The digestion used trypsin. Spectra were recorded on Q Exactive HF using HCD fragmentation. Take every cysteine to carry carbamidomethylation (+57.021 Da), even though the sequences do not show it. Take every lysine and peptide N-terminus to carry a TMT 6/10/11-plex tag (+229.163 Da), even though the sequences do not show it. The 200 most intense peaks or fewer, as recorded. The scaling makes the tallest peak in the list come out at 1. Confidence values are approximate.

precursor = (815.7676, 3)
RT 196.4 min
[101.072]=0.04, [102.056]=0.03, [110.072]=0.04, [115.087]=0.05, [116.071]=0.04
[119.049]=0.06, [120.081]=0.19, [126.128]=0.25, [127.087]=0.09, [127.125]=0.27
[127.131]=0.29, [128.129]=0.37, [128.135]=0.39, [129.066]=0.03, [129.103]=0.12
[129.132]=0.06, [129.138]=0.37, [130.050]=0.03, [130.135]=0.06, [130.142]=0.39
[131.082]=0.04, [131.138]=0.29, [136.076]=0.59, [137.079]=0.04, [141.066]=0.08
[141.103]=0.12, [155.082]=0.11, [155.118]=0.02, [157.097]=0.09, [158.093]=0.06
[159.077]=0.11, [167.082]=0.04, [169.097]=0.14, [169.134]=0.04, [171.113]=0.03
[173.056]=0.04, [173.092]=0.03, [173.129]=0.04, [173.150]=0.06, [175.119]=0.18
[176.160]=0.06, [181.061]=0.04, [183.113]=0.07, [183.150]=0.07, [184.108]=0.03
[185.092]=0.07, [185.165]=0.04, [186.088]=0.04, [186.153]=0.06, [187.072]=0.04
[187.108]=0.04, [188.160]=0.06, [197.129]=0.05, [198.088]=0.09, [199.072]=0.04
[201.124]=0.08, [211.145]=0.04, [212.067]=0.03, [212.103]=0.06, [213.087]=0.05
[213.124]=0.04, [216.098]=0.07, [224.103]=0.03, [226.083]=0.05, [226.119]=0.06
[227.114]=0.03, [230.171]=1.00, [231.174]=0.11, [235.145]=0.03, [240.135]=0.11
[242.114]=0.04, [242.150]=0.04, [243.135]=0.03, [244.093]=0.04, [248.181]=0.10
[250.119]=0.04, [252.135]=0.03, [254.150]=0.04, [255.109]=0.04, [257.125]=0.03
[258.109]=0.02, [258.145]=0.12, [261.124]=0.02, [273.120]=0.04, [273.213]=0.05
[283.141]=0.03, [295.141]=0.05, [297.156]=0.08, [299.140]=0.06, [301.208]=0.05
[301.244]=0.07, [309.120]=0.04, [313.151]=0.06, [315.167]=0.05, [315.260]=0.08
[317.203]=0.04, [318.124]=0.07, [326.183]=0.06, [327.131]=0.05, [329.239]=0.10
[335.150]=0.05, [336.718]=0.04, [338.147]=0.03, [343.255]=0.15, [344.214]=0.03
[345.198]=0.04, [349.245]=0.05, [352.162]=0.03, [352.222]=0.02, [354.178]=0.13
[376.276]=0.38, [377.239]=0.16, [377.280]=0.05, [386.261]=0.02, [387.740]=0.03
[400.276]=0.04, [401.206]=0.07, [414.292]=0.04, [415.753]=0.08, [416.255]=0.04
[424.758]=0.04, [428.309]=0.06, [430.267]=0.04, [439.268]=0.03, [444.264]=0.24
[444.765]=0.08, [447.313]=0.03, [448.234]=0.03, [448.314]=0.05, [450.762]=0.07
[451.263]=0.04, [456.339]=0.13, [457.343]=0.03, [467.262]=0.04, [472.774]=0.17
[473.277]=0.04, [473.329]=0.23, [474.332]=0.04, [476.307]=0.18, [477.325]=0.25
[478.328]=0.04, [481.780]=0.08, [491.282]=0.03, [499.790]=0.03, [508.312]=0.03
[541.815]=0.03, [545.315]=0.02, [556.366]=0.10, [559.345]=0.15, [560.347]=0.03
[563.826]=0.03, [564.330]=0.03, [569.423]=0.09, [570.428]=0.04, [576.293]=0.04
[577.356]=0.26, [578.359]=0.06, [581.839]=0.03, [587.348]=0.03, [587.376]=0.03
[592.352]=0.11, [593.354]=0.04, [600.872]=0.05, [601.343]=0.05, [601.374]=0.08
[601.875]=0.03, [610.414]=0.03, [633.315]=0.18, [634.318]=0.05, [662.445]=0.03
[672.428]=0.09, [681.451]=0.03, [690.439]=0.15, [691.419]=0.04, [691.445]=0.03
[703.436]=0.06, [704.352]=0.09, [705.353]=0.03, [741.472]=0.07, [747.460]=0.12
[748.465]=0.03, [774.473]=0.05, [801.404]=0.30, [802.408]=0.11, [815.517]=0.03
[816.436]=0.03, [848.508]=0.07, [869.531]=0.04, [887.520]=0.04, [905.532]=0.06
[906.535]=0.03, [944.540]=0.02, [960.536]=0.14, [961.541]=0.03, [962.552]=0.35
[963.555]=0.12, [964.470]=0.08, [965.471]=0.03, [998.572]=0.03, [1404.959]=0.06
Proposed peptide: FVTIGTGGVTGVYYPAGGAICR
Conf.: confident
Modified residues: only the fixed ones; Precursor mass error: +3.5 ppm; Matched intensity: 53%; Precursor neutral mass: 2444.281 Da; Order taken from the database: V9-Y13, G18-A19
Identified fragments: F immonium 120.081, tag reporter 126.128, tag reporter 127.125, tag reporter 127.131, tag reporter 128.129, tag reporter 128.135, tag reporter 129.132, tag reporter 129.138, tag reporter 130.135, tag reporter 130.142, tag reporter 131.138, Y immonium 136.076, Y immonium isotope 137.079, y1-NH3 158.093, y1 175.119, int(AGG) 186.088, int(GTG-H2O) 198.088, int(GTG) 216.098, int(PAG) 226.119, whole tag 230.171, whole tag isotope 231.174, int(GVT-H2O) 240.135, int(GAI) 242.150, int(AGGA) 257.125, int(GVT) 258.145, int(GTGG) 273.120, int(PAGG) 283.141, int(TGGV) 315.167, y2-NH3 318.124, y2 335.150, a1 349.245, int(PAGGA) 354.178, b1 377.239, y8 2+ 401.206, y3 448.234, a2 448.314, int(PAGGAI) 467.262, b2 476.307, b3-H2O 559.345, b3-H2O isotope 560.347, y5 576.293, b3 577.356, b3 isotope 578.359, y6 633.315, y6 isotope 634.318, a4 662.445, b4-H2O 672.428, b4 690.439, b4 isotope 691.445, y7 704.352, y7 isotope 705.353, b5 747.460, b5 isotope 748.465, y8 801.404, y8 isotope 802.408, b6 848.508, b7-H2O 887.520, b7 905.532, b7 isotope 906.535, b8-H2O 944.540, b8 962.552, b8 isotope 963.555, y9 964.470, y9 isotope 965.471